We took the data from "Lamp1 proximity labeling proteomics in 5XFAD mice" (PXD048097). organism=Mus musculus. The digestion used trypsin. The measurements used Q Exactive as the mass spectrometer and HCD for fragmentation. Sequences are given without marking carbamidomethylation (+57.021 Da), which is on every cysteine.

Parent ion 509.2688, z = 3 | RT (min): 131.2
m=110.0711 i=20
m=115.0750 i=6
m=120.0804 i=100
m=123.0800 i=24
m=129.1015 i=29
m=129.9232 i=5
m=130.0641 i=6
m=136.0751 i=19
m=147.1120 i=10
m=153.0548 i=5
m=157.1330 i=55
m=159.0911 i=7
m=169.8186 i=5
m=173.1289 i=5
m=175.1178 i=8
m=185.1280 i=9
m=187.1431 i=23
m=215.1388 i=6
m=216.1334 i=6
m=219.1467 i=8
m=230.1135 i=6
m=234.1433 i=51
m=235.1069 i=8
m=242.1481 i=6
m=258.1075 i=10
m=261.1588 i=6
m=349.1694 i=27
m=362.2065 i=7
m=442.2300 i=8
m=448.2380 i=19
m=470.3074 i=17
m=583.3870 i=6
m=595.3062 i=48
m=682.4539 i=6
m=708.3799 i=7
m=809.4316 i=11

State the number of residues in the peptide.
Its length is 13 residues.

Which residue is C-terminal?
Lysine (K).

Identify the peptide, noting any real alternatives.
AIQEFQTLFVDSK (99%)

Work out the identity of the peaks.
imm. F = 120.0804 | a(2) = 157.1330 | y(2) = 234.1433 | y(5) = 595.3062 | y(1)-H2O = 129.1015 | y(3) = 349.1694 | internal TL-CO = 187.1431 | y(4) = 448.2380 | y(7) = 809.4316 | y(1) = 147.1120 | internal QE = 258.1075 | b(2) = 185.1280 | b(4) = 442.2300 | internal TLF = 362.2065 | y(6) = 708.3799 | internal TL = 215.1388 | internal LF = 261.1588 | internal IQ = 242.1481 | internal QT = 230.1135 | y(2)-H2O = 216.1334

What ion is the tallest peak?
Assignment for m/z 120.0804: imm. F, i.e. the immonium ion of phenylalanine.